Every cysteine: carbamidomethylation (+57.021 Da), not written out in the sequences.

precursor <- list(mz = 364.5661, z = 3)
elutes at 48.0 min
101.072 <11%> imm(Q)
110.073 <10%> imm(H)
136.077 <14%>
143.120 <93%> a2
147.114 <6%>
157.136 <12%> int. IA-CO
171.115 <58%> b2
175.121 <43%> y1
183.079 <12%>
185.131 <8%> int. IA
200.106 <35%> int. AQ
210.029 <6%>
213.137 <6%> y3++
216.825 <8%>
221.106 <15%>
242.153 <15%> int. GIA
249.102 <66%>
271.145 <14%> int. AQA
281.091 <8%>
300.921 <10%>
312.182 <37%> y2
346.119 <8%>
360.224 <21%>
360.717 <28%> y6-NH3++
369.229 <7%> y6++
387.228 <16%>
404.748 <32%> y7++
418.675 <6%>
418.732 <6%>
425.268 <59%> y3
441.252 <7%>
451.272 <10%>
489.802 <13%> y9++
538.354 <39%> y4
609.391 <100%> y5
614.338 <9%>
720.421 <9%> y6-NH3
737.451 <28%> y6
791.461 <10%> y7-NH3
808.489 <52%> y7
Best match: LGIAQALLHR 0.99
Modified residues: none
Monoisotopic mass: 1090.6611 Da
Error: +14.0 ppm
Backbone bonds with an ion: 9 of 9
Protein's organism: Carnobacterium divergens
Precursor neutral mass: 1090.676 Da

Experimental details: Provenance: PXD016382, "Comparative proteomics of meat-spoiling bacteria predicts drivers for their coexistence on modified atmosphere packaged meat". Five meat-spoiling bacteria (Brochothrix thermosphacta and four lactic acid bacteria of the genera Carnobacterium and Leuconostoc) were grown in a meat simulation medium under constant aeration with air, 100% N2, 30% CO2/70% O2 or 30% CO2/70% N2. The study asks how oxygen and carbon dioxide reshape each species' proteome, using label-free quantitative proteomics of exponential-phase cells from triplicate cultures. Conditions of this sample: material: bacterial cells; medium: meat simulation medium; time: exponential growth phase. The enzyme used for digestion was trypsin. Setup: Q Exactive HF-X, HCD.